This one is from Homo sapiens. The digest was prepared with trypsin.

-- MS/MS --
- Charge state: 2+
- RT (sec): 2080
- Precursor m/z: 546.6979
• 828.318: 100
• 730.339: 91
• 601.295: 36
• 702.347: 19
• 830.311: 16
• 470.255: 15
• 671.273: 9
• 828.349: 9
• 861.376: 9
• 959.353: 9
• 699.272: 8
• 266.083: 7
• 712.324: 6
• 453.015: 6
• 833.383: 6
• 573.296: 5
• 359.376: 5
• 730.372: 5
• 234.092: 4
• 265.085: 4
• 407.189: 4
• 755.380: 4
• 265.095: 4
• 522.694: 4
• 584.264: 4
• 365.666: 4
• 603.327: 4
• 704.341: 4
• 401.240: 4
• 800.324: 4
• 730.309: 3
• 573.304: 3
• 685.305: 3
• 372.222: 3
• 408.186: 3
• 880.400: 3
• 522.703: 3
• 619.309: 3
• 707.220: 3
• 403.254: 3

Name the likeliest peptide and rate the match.
RLMS(ph)MEMD (prob. 0.99)

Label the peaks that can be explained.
{"y2": 265.085, "b4-H3PO4": 470.255, "b5-H3PO4": 601.295, "a5": 671.273, "b5": 699.272, "b6-H3PO4": 730.339, "a6": 800.324, "b6": 828.318, "b7-H3PO4": 861.376, "b7": 959.353}

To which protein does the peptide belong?
Prostaglandin F2 receptor negative regulator (PTGFRN, Q9P2B2), residues 872 to 879.

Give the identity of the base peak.
The signal at m/z 828.318 corresponds to b6, namely the first 6 residues (RLMSME), charge 1+.

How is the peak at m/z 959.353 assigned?
You are looking at b7 at m/z 959.353, which corresponds to the first 7 residues (RLMSMEM), charge 1+.

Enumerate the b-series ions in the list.
b5, b6 and b7.